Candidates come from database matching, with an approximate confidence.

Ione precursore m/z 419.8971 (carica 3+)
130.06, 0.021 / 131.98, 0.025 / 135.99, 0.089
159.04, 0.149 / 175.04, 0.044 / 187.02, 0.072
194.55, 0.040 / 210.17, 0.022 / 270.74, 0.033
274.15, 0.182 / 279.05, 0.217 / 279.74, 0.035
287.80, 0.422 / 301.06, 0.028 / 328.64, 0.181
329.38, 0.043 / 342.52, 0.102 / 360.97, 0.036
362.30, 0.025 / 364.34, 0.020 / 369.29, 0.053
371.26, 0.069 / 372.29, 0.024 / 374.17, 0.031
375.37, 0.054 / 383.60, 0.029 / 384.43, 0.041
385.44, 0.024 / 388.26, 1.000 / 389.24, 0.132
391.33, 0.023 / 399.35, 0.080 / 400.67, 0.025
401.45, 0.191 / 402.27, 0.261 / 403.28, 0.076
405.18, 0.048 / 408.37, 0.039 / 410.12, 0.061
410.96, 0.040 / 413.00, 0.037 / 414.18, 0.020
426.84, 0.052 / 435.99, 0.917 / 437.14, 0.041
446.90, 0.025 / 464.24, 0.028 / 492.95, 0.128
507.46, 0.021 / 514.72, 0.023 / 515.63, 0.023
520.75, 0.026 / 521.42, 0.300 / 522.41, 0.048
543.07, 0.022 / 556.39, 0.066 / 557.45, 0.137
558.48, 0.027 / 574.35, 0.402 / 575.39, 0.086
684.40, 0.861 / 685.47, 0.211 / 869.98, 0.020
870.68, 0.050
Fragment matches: no assignments
Top candidate: unassigned
Measured neutral mass: 1256.669 Da

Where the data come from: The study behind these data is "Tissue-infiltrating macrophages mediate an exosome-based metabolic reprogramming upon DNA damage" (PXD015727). Sample source (organism): Mus musculus. Conditions of this sample: run type: fraction series; material: bone marrow-derived macrophage conditioned medium; medium: serum-free medium; time: 24 hours culture; extract: SDS-PAGE gel slices, in-gel trypsin digest. Cleaved with trypsin. The spectra were recorded on LTQ Orbitrap. Fragment tolerance: 0.5 m/z.